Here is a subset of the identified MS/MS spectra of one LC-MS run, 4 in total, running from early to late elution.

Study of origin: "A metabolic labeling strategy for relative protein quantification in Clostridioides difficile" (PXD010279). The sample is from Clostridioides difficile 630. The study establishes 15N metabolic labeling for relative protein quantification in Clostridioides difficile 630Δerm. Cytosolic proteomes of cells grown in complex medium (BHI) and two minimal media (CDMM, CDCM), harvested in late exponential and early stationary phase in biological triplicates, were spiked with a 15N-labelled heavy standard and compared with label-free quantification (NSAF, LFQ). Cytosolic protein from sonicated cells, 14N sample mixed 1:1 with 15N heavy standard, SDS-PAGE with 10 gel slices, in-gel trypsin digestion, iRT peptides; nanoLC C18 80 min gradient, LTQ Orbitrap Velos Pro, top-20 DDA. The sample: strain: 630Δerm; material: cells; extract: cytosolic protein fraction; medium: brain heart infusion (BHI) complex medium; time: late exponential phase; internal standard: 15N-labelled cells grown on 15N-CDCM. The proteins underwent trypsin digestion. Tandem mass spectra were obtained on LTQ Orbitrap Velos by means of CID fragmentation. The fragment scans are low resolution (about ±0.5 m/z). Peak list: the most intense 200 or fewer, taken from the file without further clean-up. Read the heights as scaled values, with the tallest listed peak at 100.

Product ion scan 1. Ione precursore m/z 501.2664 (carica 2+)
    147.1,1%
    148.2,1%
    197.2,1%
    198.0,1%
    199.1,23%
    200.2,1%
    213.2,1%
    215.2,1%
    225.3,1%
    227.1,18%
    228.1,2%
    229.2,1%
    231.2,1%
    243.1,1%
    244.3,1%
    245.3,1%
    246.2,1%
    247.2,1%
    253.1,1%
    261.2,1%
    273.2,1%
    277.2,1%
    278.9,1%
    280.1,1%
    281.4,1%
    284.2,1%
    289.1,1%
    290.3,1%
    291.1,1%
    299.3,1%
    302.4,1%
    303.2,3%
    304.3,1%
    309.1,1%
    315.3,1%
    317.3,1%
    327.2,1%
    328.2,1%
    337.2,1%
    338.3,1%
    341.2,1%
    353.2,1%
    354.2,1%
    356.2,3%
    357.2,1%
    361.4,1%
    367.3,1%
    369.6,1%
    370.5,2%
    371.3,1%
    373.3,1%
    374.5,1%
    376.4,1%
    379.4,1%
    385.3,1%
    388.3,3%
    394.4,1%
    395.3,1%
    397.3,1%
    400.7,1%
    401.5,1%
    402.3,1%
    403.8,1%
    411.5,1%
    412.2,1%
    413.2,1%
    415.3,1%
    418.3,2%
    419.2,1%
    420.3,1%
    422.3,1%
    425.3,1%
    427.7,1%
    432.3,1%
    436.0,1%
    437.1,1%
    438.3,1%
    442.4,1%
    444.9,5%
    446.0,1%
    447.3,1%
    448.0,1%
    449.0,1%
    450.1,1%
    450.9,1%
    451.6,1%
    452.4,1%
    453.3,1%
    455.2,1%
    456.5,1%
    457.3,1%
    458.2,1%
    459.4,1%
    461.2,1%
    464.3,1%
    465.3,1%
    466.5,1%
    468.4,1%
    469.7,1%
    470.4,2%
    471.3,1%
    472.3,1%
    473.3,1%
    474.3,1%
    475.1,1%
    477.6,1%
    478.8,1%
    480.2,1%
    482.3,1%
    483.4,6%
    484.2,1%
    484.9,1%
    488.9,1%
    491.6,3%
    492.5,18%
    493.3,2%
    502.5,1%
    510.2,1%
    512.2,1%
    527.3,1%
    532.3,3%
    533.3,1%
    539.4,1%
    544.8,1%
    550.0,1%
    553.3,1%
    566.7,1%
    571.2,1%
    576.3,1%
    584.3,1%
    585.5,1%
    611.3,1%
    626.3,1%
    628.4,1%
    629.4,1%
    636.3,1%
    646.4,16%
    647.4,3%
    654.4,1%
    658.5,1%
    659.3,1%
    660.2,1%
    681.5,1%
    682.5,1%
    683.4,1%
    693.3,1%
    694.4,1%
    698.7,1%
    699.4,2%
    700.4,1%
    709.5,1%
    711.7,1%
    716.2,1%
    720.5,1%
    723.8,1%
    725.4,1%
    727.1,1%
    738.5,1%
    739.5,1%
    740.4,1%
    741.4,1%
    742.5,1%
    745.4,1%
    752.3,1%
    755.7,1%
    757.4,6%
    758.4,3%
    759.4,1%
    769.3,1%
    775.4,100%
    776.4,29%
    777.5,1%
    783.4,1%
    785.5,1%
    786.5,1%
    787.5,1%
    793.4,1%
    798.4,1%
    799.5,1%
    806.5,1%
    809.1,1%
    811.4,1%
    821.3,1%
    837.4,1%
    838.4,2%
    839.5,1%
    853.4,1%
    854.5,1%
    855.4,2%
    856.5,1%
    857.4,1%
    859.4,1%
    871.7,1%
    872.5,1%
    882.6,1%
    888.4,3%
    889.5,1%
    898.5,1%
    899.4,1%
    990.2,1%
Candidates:
* LIENNN[Deamidated]GVK | 99%
Modifications: deamidation on N6
Molecular formula: C42H72N12O16
Protein: Isoleucine--tRNA ligase (ileS, Q182V2)
Residues: 415-423
Organism: Clostridioides difficile
Precursor neutral mass: 1000.518 Da
Peaks accounted for: 775.4 (y7) | 776.4 (y7 M+1) | 199.1 (a2) | 492.5 (prec-H2O++) | 227.1 (b2) | 646.4 (y6) | 757.4 (y7-H2O) | 444.9 (y8++) | 356.2 (b3) | 532.3 (y5) | 647.4 (y6 M+1) | 888.4 (y8) | 388.3 (y7++) | 303.2 (y3) | 418.3 (y4) | 699.4 (b6) | 889.5 (y8 M+1) | 700.4 (b6 M+1) | 357.2 (b3 M+1) | 533.3 (y5 M+1) | 419.2 (y4 M+1)

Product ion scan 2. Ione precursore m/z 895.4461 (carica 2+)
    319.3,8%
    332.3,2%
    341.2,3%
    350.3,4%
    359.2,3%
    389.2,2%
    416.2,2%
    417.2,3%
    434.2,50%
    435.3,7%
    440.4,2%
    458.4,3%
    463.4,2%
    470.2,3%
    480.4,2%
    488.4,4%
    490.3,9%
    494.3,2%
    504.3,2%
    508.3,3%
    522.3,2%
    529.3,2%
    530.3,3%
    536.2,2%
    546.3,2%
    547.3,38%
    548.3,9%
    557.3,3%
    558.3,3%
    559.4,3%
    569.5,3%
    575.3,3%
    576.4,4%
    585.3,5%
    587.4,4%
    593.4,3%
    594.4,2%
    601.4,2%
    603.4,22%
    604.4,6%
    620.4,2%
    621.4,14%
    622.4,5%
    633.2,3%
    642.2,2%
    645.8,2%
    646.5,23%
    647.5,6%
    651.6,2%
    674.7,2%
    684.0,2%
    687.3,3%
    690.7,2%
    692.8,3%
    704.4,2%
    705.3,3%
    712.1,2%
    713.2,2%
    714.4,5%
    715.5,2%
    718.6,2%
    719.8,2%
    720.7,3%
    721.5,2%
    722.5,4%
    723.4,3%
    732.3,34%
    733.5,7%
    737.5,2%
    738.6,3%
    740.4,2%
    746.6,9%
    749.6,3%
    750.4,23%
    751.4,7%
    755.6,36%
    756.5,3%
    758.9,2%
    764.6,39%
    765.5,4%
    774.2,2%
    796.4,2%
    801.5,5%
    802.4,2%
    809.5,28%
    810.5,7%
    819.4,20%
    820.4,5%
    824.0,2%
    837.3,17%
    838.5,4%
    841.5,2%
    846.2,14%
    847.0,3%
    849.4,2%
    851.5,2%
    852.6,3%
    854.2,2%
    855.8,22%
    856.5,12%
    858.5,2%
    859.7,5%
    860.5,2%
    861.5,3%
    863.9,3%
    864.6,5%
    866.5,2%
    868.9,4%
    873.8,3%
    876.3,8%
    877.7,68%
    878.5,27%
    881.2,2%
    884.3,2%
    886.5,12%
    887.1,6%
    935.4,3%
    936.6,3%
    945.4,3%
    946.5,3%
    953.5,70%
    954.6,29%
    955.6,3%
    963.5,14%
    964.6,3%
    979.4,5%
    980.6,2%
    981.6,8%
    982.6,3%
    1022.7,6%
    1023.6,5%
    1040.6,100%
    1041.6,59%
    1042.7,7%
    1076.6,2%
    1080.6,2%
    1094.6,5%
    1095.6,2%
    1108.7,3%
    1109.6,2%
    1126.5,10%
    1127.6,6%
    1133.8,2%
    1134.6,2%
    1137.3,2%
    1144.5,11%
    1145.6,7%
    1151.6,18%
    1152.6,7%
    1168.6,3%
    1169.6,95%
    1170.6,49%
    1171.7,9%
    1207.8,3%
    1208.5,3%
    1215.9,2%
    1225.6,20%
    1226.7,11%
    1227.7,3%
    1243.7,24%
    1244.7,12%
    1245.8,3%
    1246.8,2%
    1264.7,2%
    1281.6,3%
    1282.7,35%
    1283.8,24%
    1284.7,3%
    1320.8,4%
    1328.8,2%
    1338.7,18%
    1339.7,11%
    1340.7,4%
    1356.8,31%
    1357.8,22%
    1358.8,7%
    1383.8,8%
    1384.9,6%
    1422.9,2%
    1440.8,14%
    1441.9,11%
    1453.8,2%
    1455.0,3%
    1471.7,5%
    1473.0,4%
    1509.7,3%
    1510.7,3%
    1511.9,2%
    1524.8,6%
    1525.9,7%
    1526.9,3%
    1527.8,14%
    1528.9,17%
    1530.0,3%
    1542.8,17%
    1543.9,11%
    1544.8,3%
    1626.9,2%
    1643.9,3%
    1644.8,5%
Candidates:
* VYSGTLESGSYVLN[Deamidated]ATK | 99%
Modifications: deamidation on N14
Molecular formula: C79H124N18O29
Protein: Elongation factor G (fusA, Q18CF4)
Residues: 328-344
Organism: Clostridioides difficile
Precursor neutral mass: 1788.878 Da
Peaks accounted for: 1040.6 (y10) | 1169.6 (y11) | 953.5 (y9) | 1041.6 (y10 M+1) | 434.2 (y4) | 1170.6 (y11 M+1) | 764.6 (y15++) | 547.3 (y5) | 755.6 (y15-H2O++) | 1282.7 (y12) | 732.3 (b7-H2O) | 1356.8 (b13) | 954.6 (y9 M+1) | 809.5 (y7) | 1243.7 (b12) | 1283.8 (y12 M+1) | 646.5 (y6) | 750.4 (b7) | 1357.8 (b13 M+1) | 603.4 (b6-H2O) | 1225.6 (b12-H2O) | 819.4 (b8-H2O) | 1338.7 (b13-H2O) | 1151.6 (y11-H2O) | 837.3 (b8 or y16-H2O++) | 1542.8 (b15) | 846.2 (y16++) | 1440.8 (y14) | 1527.8 (y15) | 963.5 (b10-H2O) | 621.4 (b6) | 1244.7 (b12 M+1) | 886.5 (prec-H2O++) | 1226.7 (b12-H2O M+1) | 1441.9 (y14 M+1) | 1543.9 (b15 M+1) | 1144.5 (b11) | 1339.7 (b13-H2O M+1) | 1126.5 (b11-H2O) | 548.3 (y5 M+1) | 490.3 (b5-H2O) | 1383.8 (y13) | 319.3 (y3) | 981.6 (b10) | 810.5 (y7 M+1) | 1145.6 (b11 M+1) | 435.3 (y4 M+1) | 733.5 (b7-H2O M+1) | 751.4 (b7 M+1) | 647.5 (y6 M+1) | 1384.9 (y13 M+1) | 1524.8 (b15-H2O) | 604.4 (b6-H2O M+1) | 1127.6 (b11-H2O M+1) | 1471.7 (b14) | 820.4 (b8-H2O M+1) | 622.4 (b6 M+1) | 722.5 (a7) | 350.3 (b3) | 593.4 (a6) | 964.6 (b10-H2O M+1) | 417.2 (y4-NH3) | 1510.7 (y15-NH3) | 982.6 (b10 M+1) | 508.3 (b5) | 530.3 (y5-NH3) | 480.4 (a5) | 1626.9 (b16-NH3) | 529.3 (y5-H2O) | 1264.7 (y12-H2O)

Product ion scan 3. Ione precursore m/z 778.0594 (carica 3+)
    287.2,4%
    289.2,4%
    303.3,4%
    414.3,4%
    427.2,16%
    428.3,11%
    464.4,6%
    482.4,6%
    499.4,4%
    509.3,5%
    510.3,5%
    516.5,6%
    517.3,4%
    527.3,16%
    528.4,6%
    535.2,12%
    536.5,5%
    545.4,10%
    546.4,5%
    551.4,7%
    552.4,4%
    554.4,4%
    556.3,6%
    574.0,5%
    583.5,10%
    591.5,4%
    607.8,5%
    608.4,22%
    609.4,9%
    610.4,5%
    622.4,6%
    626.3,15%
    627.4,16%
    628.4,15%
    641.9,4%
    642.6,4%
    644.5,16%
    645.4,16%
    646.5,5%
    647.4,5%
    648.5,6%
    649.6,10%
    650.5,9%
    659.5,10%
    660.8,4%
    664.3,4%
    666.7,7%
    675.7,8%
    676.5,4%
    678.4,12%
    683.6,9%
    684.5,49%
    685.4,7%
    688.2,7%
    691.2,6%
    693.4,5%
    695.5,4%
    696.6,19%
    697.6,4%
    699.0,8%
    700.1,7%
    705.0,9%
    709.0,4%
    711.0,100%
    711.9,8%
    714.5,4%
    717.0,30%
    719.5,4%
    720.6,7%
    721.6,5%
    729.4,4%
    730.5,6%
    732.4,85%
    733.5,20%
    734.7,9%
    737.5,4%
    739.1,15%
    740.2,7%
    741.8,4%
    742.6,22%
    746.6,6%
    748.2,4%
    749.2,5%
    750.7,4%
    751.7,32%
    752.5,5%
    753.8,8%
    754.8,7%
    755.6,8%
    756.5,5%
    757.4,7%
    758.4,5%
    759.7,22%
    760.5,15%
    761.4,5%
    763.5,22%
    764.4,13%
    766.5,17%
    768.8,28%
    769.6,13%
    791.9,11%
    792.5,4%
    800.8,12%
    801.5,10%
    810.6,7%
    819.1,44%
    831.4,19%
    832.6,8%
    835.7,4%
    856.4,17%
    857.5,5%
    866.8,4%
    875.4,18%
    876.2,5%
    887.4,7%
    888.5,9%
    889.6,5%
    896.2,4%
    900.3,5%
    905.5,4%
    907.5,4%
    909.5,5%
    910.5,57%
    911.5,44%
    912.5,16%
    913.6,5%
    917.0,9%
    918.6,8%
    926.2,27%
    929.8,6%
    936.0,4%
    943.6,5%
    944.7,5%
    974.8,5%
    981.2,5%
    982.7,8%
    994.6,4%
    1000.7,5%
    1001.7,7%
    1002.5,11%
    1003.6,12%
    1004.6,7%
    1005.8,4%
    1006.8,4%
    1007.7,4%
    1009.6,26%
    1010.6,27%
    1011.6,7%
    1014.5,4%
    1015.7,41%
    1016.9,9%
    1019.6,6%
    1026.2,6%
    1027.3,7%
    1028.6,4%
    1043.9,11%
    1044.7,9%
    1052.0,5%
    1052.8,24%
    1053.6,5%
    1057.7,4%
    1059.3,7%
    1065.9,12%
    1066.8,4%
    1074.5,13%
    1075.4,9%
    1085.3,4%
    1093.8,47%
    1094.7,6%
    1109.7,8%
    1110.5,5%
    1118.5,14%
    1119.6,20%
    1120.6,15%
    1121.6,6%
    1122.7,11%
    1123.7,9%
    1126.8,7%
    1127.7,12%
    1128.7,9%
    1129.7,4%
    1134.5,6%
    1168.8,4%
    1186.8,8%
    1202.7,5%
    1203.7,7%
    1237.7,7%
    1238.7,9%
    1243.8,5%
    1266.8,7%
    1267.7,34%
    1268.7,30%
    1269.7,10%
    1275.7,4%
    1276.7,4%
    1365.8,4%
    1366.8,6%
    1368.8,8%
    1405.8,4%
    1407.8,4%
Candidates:
* LAPSLTLGCGSWGGNSVSENVGVK | 99%
Modifications: none
Molecular formula: C100H162N28O34S
Precursor neutral mass: 2331.156 Da
Peaks accounted for: 732.4 (y7) | 1093.8 (b23++) | 819.1 (y17++) | 1015.7 (b21++) | 751.7 (b16++) | 926.2 (y19++) | 733.5 (y7 M+1) | 831.4 (y8) | 696.6 (b7) | 875.4 (y18++) | 856.4 (b9) | 627.4 (y6-H2O) | 739.1 (y15++) | 1074.5 (y22++) | 800.8 (b17++) | 678.4 (b7-H2O) | 1043.9 (b22++) | 545.4 (y11++) | 583.5 (b6) | 832.6 (y8 M+1) | 1186.8 (b12) | 482.4 (b5) | 857.5 (b9 M+1) | 697.6 (b7 M+1) | 303.3 (y3)

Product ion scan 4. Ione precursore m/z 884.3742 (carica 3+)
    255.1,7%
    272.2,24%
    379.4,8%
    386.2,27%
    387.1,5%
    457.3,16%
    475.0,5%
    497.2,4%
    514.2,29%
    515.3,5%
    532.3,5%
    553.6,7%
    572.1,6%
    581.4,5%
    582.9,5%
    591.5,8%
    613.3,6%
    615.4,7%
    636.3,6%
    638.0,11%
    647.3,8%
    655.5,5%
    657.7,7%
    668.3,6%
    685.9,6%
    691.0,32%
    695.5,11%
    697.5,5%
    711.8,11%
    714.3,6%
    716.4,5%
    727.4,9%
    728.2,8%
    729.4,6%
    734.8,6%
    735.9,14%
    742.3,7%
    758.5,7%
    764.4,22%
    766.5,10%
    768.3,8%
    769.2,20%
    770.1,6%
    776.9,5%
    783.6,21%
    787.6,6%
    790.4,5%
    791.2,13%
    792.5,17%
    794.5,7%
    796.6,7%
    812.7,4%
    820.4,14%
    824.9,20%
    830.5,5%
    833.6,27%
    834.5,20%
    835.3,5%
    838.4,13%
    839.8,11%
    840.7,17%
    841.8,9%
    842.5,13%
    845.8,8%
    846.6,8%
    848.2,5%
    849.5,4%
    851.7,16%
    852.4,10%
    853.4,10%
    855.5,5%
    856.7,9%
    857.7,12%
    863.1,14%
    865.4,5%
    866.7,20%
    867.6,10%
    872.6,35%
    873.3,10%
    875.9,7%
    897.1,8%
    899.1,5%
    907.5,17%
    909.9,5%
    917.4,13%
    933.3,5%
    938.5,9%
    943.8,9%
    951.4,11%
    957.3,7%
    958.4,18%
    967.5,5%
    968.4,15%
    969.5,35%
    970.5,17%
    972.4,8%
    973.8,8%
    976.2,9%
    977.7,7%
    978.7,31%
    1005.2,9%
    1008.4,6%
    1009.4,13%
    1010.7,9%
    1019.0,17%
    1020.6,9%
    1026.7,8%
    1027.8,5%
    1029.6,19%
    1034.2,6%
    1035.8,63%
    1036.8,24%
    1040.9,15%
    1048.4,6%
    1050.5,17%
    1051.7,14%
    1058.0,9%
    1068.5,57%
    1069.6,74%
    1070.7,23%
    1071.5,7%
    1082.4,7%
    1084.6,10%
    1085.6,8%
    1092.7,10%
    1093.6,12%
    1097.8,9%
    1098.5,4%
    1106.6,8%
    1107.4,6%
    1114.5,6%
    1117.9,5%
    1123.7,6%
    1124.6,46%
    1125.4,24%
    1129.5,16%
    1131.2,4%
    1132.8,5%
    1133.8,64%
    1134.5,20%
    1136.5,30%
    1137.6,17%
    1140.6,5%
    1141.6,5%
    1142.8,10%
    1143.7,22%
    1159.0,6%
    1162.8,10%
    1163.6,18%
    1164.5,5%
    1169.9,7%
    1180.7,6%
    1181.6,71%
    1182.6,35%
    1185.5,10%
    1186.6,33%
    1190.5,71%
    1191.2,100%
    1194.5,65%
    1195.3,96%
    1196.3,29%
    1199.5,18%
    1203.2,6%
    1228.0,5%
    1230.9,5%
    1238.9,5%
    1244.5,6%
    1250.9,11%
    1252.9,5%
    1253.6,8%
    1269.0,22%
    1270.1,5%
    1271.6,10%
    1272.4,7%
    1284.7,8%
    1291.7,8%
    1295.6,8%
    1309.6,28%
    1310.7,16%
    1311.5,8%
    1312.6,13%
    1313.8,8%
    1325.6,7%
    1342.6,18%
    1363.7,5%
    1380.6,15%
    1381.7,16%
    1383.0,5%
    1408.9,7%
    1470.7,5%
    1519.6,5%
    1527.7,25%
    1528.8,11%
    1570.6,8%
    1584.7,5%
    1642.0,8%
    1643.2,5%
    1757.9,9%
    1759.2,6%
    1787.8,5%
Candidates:
* FMDSIDEMVIQAFDDQC[Trioxidation]TGANPR | 90%
Modifications: trioxidation on C17
Molecular formula: C109H167N29O42S3
Protein: Aldehyde-alcohol dehydrogenase (adhE1, Q184F6)
Residues: 827-849
Organism: Clostridioides difficile
Precursor neutral mass: 2650.101 Da
Peaks accounted for: 1069.6 (b18++) | 1181.6 (b10) | 1190.5 (b21++) | 1133.8 (b20++) | 1068.5 (b9) | 1124.6 (y10 or b20-H2O++) | 969.5 (b8) | 1182.6 (b10 M+1) | 691.0 (b12++) | 514.2 (y5) | 1309.6 (b11) | 386.2 (y3) | 1527.7 (b13) | 272.2 (y2) | 764.4 (b13++) | 1029.6 (y18++) | 1163.6 (b10-H2O) | 1342.6 (y12) | 792.5 (y14++) | 907.5 (y16++) | 970.5 (b8 M+1) | 1050.5 (b9-H2O) | 1019.0 (b17++) | 457.3 (y4) | 1129.5 (y20++) | 1310.7 (b11 M+1) | 1380.6 (b12) | 735.9 (y13++) | 838.4 (b7) | 1009.4 (y9) | 951.4 (b8-H2O) | 1528.8 (b13 M+1) | 1271.6 (y11) | 766.5 (y7) | 1757.9 (b15) | 1272.4 (y11 M+1) | 615.4 (y6) | 255.1 (y2-NH3) | 636.3 (y11++) | 515.3 (y5 M+1) | 1470.7 (y13) | 1164.5 (b10-H2O M+1) | 387.1 (y3 M+1)